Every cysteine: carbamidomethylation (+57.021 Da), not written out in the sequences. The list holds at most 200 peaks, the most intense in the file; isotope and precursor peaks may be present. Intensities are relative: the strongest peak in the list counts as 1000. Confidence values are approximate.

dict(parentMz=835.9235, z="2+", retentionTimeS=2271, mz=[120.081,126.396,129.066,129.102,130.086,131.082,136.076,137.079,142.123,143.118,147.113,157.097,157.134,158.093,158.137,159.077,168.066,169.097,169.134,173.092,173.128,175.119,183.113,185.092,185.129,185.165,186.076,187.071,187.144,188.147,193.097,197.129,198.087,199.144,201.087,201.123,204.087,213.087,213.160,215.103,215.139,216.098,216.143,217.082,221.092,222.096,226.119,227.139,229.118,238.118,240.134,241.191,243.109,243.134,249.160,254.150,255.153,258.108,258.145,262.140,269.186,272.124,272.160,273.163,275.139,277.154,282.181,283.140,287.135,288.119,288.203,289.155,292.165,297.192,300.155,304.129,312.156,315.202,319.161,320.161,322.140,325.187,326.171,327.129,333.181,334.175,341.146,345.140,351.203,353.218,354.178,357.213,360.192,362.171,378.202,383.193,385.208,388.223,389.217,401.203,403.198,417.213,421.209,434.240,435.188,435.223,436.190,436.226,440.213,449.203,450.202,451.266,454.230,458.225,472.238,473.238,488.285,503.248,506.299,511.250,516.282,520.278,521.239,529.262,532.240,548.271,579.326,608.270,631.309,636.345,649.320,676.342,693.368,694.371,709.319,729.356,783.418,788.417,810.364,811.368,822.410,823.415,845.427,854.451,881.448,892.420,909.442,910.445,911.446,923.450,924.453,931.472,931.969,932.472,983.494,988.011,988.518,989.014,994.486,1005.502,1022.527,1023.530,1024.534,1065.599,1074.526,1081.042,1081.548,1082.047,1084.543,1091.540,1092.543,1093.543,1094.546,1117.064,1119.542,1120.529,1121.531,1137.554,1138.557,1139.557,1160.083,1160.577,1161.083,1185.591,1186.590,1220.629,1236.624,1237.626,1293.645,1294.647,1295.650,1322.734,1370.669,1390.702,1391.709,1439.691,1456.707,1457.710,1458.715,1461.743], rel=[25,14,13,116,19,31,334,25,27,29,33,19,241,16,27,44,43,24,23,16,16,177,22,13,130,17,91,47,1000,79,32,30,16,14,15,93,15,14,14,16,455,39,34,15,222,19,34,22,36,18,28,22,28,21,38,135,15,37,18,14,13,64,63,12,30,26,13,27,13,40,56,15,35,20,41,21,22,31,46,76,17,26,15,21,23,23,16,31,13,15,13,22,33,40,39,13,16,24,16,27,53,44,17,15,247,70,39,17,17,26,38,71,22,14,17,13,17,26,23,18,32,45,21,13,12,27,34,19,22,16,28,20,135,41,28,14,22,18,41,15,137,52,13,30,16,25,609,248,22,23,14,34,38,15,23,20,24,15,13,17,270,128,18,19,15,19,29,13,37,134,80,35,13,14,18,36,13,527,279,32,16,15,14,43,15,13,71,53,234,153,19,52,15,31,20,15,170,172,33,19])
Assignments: y1 +R (175.12); y2 +I (288.20); y3 +Y (451.27); y4 +Q (579.33); y5 +N (693.37); y6 +E (822.41); y7 +S (909.44); y8 +I (1022.53); y9 +D (1137.55); y10 +V (1236.62); y11 +G (1293.65); y12 +Y (1456.71); b2 +TI (215.14); b3 +Y (378.20); b4 +G (435.22); b6 +VD (649.32); y1-NH3 (158.09); y3-NH3 (434.24); y5-NH3 (676.34); y7-NH3 (892.42); y8-NH3 (1005.50); y8-NH3(2+) (503.25); y9-H2O (1119.54); y9-NH3 (1120.53); y12-NH3 (1439.69); b2-H2O (197.13); b3-H2O (360.19); b4-H2O (417.21); b5-H2O (516.28); b6-H2O (631.31); a2 (187.14); internal-GV-CO (129.10); internal-GV (157.10); internal-IS-CO (173.13); internal-IS-H2O (183.11); internal-YG-CO (193.10); internal-IS (201.12); internal-VD (215.10); internal-SE (217.08); internal-YG (221.09); internal-DI (229.12); internal-NQ (243.11); internal-IY-CO (249.16); internal-GVD (272.12); internal-IY (277.15); internal-YGV (320.16); internal-IYG (334.18); internal-GVDI (385.21); internal-YGVD (435.19); imm. Y (136.08); imm. Y iso1 (137.08); a2 iso1 (188.15); b2 iso1 (216.14); internal-YG iso1 (222.10); internal-YGVD iso1 (436.19); b4 iso1 (436.23); y5 iso1 (694.37); y6 iso1 (823.42); y7 iso1 (910.45); y7 iso2 (911.45); y8 iso1 (1023.53); y8 iso2 (1024.53); y9-NH3 iso1 (1121.53); y9 iso1 (1138.56); y9 iso2 (1139.56); y10 iso1 (1237.63); y11 iso1 (1294.65); y11 iso2 (1295.65); y12 iso1 (1457.71); y12 iso2 (1458.72)
Call: TIYGVDISENQYIR - 0.99
Formula: C74H115N19O25
Calculated mass: 1669.8312 Da
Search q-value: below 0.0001
From protein: Iron ion ABC transporter, periplasmic component (VSAL_p320_27, B6ET68)
Organism: Aliivibrio salmonicida
Probable co-eluting peptide: ALSAGELTADLAGNKPALTTSAMGDK, 3+, precursor 835.10. Ions: y1 (147.11); b2 (185.13); y2 (262.14); b3 (272.16); y3 (319.16); y4 (450.20); y5 (521.24); b6 (529.26); y6 (608.27); y7 (709.32); y8 (810.36); y9 (923.45); y10 (994.49); y11 (1091.54); y14 (1390.70); y15 (1461.74)

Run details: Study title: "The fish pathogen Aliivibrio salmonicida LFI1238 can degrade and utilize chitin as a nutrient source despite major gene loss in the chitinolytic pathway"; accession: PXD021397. The sample was taken from Aliivibrio salmonicida LFI1238. The sample: strain: LFI1238; medium: minimal medium with 1% beta-chitin as sole carbon source; time: mid-exponential phase. Proteolytic enzyme: trypsin. Fragmentation: HCD; instrument: Q Exactive.